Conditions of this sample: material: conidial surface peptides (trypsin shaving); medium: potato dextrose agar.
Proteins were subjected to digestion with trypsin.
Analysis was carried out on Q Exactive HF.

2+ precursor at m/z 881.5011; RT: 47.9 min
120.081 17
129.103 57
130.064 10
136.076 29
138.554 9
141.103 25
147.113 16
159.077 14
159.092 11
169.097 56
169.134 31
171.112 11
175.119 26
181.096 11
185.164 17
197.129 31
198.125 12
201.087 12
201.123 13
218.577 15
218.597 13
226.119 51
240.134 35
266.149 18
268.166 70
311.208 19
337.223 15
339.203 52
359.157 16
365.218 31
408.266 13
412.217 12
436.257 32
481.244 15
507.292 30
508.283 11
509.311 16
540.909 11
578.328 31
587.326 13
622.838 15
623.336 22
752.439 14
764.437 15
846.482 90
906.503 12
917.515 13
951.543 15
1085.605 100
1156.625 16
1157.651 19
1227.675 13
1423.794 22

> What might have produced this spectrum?
AVPAPVAAPAAPPPPPSVR
Posterior probability: 99%
Lower-ranked matches: nothing close

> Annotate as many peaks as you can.
175.119 y1
846.482 y8
917.515 y9
1085.605 y11
1156.625 y12
1227.675 y13
1423.794 y15
171.112 b2
268.166 b3
339.203 b4
436.257 b5
311.208 a4
240.134 AAP internal
266.149 PAP internal
365.218 VPAP internal
507.292 PAPVAA internal